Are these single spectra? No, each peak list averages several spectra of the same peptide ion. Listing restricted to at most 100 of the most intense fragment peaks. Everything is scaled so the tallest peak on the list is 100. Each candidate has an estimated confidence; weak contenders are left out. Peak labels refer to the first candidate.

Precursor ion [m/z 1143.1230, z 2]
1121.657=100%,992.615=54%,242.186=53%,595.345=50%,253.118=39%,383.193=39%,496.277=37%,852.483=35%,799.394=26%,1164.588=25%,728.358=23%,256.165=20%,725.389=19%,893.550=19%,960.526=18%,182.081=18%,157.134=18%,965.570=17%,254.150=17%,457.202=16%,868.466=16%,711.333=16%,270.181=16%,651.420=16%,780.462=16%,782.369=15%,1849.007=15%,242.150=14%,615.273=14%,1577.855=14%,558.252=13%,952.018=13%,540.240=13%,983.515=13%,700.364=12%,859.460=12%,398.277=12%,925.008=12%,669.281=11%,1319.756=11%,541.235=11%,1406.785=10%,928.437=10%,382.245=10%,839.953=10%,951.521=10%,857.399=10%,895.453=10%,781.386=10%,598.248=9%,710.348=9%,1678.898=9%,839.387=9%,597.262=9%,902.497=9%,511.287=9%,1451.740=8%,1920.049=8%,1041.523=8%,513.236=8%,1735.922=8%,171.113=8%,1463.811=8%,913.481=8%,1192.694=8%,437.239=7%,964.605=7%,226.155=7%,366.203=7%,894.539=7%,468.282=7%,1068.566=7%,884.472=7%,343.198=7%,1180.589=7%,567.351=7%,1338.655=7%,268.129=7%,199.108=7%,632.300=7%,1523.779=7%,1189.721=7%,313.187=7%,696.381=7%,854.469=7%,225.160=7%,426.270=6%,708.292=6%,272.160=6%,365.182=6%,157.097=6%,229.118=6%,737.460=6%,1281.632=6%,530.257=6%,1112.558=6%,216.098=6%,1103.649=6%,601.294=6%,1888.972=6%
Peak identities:
182.081,y1 +Y
253.118,y2 +A
366.203,y3 +L
437.239,y4 +A
1164.588,y12
157.097,b2 +GV
270.181,b3 +L
398.277,b4 +K
651.420,b7 +PGV
780.462,b8 +E
893.550,b9 +L
992.615,b10 +V
1121.657,b11 +E
1319.756,b13 +PT
1406.785,b14 +S
1463.811,b15 +G
1577.855,b16 +N
1678.898,b17 +T
839.953,b17++
1735.922,b18 +G
868.466,b18++
1849.007,b19 +I
925.008,b19++
1920.049,b20 +A
960.526,b20++
1103.649,b11-H2O
859.460,b18-H2O++
951.521,b20-H2O++
952.018,b20-NH3++
242.186,a3
171.113,GI internal
199.108,PT internal
216.098,NT internal
226.155,KP internal
229.118,VE internal
242.150,GIA internal
254.150,PGV internal
256.165,ALA internal
272.160,TGI internal
343.198,TGIA internal
382.245,KPGV internal
383.193,PGVE internal
457.202,PTSGN internal
496.277,PGVEL internal
558.252,PTSGNT internal
595.345,PGVELV internal
894.539,b9 13C
Proposed peptide: GVLKPGVELVEPTSGNTGIALAY
How sure: 0.99
Chemical formula: C103H169N25O33
Calculated monoisotopic mass: 2284.2315 Da
Backbone bonds with an ion: 18 of 22
From protein: Cysteine synthase A (cysK, P0ABK5)
Position in protein: 57-79
Organism: Escherichia coli
Stretches of unproven order: G1-V2, P5-V7, P12-T13

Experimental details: The sample analysed here came from Escherichia coli. Fragmentation: HCD.